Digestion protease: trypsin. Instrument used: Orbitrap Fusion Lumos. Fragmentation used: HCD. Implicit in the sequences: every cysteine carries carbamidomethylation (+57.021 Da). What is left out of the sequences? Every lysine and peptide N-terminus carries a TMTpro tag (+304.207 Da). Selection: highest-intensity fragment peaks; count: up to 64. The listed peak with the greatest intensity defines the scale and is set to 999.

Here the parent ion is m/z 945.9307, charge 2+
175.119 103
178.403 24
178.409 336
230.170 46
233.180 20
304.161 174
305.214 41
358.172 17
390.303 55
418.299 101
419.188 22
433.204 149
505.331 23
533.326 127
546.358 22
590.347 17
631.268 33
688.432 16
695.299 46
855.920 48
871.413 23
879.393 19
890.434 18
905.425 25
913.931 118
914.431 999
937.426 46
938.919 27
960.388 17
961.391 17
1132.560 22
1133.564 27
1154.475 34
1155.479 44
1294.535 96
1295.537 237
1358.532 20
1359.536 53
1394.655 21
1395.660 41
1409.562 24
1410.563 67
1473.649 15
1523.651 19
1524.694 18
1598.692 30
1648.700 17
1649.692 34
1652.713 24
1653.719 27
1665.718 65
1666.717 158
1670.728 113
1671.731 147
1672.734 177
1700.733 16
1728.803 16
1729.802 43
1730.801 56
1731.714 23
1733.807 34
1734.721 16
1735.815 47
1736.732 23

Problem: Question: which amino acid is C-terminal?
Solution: Arginine, i.e. R.

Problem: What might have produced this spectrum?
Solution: LDGM(+15.99)GCLEFDEER (99%)

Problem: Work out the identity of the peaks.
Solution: y1 175.119; y2 304.161; y3 433.204; y5 695.299; y7 937.426; y9 1154.475; y11 1358.532; b1 418.299; b2 533.326; b3 590.347; y11-CH4SO 1294.535; y12-CH4SO 1409.562; b6-CH4SO 890.434; b8-CH4SO 1132.560; b10-CH4SO 1394.655; a1 390.303; a2 505.331; precursor-CH4SO²⁺ 913.931; intact tag 305.214; b8-CH4SO iso1 1133.564; y9 iso1 1155.479

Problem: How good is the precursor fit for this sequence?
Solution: Expected m/z 945.9303; deviation +0.4 ppm.

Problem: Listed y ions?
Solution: y1, y2, y3, y5, y7, y9 and y11.

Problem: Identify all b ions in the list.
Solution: b1, b2 and b3.

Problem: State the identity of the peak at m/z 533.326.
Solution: Ion b2 is the peak at m/z 533.326: the first 2 residues (LD), charge 1+.